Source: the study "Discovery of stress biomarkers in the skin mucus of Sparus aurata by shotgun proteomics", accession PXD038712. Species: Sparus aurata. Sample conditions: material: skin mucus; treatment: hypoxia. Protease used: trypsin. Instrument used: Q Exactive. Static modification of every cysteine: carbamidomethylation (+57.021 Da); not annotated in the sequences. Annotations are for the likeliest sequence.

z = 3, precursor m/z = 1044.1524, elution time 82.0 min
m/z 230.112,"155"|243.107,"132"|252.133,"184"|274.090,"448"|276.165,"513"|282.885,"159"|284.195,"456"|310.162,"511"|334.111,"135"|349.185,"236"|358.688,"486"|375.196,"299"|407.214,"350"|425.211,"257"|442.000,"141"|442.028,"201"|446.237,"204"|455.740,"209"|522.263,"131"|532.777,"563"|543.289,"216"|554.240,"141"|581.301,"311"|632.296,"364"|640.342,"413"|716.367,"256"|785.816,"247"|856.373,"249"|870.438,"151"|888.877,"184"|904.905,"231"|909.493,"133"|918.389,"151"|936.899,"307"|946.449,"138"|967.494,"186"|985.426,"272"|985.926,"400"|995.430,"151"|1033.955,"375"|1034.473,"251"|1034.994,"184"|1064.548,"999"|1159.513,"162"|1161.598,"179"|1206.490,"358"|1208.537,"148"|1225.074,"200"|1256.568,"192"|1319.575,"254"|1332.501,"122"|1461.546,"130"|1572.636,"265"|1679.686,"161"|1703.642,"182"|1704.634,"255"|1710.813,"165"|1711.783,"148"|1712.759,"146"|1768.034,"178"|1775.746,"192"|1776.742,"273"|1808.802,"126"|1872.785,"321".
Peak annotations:
m/z 276.165: y2
m/z 632.296: y6
m/z 918.389: y10
m/z 1206.490: y14
m/z 1319.575: y15
m/z 1775.746: y19
m/z 1872.785: y20
m/z 936.899: y20++
m/z 985.426: y21++
m/z 1033.955: y22++
m/z 1159.513: y25++
m/z 1256.568: y27++
m/z 425.211: b6
m/z 522.263: b7
m/z 716.367: b9
m/z 1064.548: b13
m/z 1161.598: b14
m/z 1808.802: y20-CH4SO
m/z 904.905: y20-CH4SO++
m/z 252.133: internal PPG
m/z 349.185: internal PPPG
m/z 446.237: internal PPPPG
m/z 543.289: internal PPPPPG
m/z 985.926: y21++ M+1
m/z 1776.742: y19 M+1
Putative peptide: PAAGGAPPPPPPGPPPPPM(+15.99)DLGGSSGGGDSGPDTR (prob. 45%); or APAGGAPPPPPPGPPPPPM(+15.99)DLGGSSGGGDSGPDTR (prob. 30%)
Observed mass: 3129.435 Da